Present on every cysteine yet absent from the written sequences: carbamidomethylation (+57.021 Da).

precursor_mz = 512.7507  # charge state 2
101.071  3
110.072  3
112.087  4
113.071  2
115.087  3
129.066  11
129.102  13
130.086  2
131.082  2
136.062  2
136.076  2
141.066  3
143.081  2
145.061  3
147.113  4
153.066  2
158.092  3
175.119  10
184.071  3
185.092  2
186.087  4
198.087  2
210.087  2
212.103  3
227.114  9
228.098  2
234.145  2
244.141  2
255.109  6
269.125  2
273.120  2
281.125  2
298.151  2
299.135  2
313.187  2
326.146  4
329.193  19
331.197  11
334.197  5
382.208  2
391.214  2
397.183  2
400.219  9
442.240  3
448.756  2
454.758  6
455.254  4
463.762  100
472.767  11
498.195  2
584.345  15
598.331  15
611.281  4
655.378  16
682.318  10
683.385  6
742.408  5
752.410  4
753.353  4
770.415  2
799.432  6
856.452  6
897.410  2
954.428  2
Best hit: AALSSPRS[+79.9663]R
Match probability: 0.45
Could also be: KEATPRS[+79.9663]R [0.40]; SRVS[+79.9663]VSPGR [0.10]
The evidence is split between these peptides.
Neutral mass: 1023.487 Da
Annotated peaks for the first candidate:
112.087,R-NH3 immonium
115.087,a2
143.081,b2
158.092,y1-NH3
175.119,y1
244.141,y2-H3PO4
463.762,prec-H3PO4^2+
683.385,b7
752.410,b8-H3PO4

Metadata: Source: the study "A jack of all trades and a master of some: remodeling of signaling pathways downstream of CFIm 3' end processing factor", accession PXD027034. Derived from Homo sapiens. Sample details: material: cultured cells (cell line). Run on Q Exactive HF.